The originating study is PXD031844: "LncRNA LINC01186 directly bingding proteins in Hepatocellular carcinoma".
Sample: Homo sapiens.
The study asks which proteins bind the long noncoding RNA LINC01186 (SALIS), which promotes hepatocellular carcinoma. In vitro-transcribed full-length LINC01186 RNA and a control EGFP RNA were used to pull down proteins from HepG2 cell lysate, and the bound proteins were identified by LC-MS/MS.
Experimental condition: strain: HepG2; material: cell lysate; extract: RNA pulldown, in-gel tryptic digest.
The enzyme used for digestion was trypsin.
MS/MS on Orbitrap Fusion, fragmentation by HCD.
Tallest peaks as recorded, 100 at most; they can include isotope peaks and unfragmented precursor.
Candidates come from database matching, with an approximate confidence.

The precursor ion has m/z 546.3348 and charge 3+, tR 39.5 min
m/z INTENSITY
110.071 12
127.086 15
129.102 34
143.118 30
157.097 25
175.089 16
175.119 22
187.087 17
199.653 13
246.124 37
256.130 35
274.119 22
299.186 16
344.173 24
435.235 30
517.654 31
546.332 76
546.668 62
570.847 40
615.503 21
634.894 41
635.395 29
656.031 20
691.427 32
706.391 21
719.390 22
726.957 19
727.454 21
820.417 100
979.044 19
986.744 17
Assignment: SPALKSPLQSVVVRR
Estimated probability: 90%
Mods: none
Chemical formula: C72H129N23O20
Monoisotopic mass: 1635.9784 Da
Backbone bonds with an ion: 5 of 14
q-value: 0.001
Source protein: Thyroid hormone receptor-associated protein 3 (THRAP3, Q9Y2W1)
Residues: 248-262
Observed mass: 1635.983 Da
Order taken from the database: S1-P2, S6-R14
What each peak is: 175.119 = y1 +R; 570.847 = y10^2; 634.894 = y11^2 +K; 726.957 = y13^2 +AL; 256.130 = b3 +SPA; 157.097 = a2; 546.332 = parent^3; 546.668 = parent^3 13C; 635.395 = y11^2 13C; 727.454 = y13^2 13C